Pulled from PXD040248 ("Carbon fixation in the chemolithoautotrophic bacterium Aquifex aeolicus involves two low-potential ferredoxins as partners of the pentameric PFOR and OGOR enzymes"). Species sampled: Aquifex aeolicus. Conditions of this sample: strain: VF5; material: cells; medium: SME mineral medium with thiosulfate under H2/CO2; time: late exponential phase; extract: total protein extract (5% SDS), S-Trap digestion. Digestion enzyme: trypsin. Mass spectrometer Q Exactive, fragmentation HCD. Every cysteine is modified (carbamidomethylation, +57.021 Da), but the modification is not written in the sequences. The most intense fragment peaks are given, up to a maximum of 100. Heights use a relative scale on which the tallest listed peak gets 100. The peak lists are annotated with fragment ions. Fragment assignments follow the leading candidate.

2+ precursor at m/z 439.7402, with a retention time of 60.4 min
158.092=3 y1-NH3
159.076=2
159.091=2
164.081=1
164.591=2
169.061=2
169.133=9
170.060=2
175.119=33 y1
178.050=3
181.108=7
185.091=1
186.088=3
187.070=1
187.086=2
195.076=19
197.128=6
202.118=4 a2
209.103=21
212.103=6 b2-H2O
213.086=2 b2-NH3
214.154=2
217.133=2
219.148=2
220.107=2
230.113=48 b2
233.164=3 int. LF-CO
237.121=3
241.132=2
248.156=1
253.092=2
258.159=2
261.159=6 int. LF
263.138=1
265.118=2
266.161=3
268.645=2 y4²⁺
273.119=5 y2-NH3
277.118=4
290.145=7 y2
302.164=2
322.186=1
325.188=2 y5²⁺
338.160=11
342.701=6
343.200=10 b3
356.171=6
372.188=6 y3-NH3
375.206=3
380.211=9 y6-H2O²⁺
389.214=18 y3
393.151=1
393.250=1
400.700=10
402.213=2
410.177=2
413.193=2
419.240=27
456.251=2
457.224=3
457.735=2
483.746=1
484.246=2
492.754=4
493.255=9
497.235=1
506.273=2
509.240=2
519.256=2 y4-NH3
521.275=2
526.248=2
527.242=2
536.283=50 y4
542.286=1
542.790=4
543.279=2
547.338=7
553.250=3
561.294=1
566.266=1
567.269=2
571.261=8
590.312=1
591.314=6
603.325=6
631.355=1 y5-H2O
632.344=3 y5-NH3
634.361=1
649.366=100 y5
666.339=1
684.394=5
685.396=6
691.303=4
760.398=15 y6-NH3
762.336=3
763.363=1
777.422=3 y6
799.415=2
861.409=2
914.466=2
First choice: TQLFVDR
Confidence: secure
Modified residues: none | Chemical formula: C39H63N11O12 | Monoisotopic mass: 877.4658 Da | Matched intensity: 53% | Bonds covered: 6 of 6 | From protein: Myo-inositol-1-phosphate synthase GAPDH-like domain-containing protein (aq_1763, O67641) | Residues: 205-211 | Species: Aquifex aeolicus | Order taken from the database: none